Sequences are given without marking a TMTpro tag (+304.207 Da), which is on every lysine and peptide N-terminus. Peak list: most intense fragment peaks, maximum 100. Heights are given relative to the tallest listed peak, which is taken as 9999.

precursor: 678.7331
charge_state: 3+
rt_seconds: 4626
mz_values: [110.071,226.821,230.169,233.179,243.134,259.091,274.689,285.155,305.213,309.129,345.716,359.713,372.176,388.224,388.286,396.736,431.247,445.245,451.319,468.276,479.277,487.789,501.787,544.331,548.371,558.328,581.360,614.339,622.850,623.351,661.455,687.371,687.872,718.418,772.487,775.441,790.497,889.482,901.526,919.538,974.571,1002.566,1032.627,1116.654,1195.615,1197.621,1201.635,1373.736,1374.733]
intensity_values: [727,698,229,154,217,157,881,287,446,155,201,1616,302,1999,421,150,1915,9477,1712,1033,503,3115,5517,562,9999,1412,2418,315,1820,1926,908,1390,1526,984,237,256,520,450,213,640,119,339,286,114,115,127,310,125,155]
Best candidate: YLHGNLLEELPK - 0.99
PTMs: only the fixed ones; Chemical formula: C82[13C]14H154N18[15N]4O25; Calculated mass: 2033.1807 Da; Error: -1.6 ppm; Source protein: Putative transferase (Bd3156, Q6MIJ9); Organism: Bdellovibrio bacteriovorus; Order not shown by the fragments: none
Peak labels: 110.07 immonium H, 243.13 int. LE, 259.09 int. EE, 274.69 y2^2, 285.16 int. GNL, 305.21 cleaved tag, 309.13 int. HGN, 359.71 b3^2, 372.18 int. LEE, 388.22 b4^2, 445.25 b5^2, 451.32 y1, 468.28 b1, 501.79 b6^2, 548.37 y2, 558.33 b7^2, 581.36 b2, 614.34 b8-NH3^2, 622.85 b8^2, 623.35 b8^2 isotope, 661.46 y3, 687.37 b9^2, 687.87 b9^2 isotope, 718.42 b3, 772.49 y4-H2O, 775.44 b4, 790.50 y4, 889.48 b5, 901.53 y5-H2O, 919.54 y5, 974.57 a6, 1002.57 b6, 1032.63 y6, 1373.74 b9, 1374.73 b9 isotope

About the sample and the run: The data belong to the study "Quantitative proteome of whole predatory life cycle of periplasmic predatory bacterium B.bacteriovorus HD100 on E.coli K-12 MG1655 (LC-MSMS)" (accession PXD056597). The sample was sourced from Bdellovibrio bacteriovorus HD100. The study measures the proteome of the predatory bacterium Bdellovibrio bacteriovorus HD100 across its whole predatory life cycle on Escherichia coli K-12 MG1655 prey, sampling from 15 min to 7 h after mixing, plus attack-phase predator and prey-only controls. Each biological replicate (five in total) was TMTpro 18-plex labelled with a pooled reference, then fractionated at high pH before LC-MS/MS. Recorded for this sample: strain: HD100 and K-12 MG1655; material: cell pellet; genotype: wild type; medium: Ca/HEPES buffer. enzyme=trypsin. Spectrometer: Orbitrap Fusion Lumos.